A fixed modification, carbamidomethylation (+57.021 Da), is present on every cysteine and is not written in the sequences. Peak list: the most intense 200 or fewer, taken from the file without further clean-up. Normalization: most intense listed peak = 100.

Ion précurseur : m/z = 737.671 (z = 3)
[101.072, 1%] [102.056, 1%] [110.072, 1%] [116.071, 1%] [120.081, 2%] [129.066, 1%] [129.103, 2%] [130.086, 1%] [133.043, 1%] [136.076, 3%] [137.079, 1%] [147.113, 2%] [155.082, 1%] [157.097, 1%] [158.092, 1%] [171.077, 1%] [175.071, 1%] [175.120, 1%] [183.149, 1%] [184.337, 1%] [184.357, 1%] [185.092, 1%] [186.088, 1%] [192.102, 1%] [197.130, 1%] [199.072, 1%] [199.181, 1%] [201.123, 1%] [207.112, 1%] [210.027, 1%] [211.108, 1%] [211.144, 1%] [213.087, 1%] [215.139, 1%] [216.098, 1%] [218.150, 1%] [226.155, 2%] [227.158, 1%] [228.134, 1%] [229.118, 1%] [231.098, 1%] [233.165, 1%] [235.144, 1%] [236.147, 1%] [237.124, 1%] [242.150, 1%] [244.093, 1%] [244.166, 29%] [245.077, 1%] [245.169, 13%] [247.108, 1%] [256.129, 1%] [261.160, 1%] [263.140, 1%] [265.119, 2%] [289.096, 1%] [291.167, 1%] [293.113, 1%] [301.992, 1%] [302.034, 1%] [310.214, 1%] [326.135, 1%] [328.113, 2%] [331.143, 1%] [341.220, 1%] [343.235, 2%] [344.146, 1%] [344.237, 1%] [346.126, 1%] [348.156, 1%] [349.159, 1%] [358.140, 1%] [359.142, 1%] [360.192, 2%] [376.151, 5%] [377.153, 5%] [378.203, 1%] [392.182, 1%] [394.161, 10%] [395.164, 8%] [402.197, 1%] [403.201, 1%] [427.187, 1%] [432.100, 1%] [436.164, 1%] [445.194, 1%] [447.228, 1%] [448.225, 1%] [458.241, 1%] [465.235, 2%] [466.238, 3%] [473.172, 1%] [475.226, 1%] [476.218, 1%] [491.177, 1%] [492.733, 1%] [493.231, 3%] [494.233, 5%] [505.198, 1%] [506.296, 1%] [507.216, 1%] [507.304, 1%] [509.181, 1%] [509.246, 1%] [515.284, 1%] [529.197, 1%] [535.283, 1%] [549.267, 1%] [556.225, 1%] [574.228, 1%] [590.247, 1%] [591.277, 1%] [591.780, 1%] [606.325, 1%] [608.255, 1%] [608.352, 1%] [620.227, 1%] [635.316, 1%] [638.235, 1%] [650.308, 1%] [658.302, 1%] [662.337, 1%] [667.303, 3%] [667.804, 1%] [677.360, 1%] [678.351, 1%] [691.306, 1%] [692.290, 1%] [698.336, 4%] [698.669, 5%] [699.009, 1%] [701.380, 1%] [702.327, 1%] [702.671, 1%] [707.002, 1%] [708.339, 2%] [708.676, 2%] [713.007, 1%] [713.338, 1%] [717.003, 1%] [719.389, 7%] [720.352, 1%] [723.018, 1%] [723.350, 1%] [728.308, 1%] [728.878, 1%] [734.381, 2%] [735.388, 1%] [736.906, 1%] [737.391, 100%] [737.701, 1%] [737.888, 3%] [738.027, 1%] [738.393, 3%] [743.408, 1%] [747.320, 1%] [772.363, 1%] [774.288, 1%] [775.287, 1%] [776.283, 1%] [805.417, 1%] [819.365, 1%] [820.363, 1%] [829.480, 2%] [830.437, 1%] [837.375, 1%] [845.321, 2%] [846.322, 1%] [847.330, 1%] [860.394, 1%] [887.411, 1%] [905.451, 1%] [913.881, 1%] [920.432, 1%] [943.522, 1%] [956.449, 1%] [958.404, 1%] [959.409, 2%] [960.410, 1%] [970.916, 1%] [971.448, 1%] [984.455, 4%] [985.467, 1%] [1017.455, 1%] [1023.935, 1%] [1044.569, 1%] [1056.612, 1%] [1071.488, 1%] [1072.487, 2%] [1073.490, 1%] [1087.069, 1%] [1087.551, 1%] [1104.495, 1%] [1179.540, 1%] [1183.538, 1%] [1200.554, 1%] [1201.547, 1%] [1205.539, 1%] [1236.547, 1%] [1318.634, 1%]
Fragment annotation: E immonium (102.056) | F immonium (120.081) | C(cam) immonium (133.043) | y1-NH3+ (158.092) | y1+ (175.120) | b3+ (331.143) | y5+ (535.283) | y6+ (606.325) | y15-H2O++ (658.302) | b6+ (662.337) | y15++ (667.303) | y15++ 13C (667.804) | y7+ (677.360) | y8+ (734.381) | y8+ 13C (735.388) | y9+ (805.417) | b8-H2O+ (860.394) | y14+ (1236.547)
Possible sequences:
* IGCFALSEPGN(+0.98)GSDAGAASTTAR, probability 0.85
Modified residues: deamidation on N11 | Matched intensity: 5% | Species: Homo sapiens | Precursor neutral mass: 2209.991 Da

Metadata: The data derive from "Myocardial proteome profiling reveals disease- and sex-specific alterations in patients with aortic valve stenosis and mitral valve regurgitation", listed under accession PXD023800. Origin (species): Homo sapiens. Sample conditions: run type: pooled QC; method: Q Exactive HF-X, label-free data-dependent acquisition, unfractionated. Digestion of the proteins employed trypsin. Method used for fragmentation: HCD.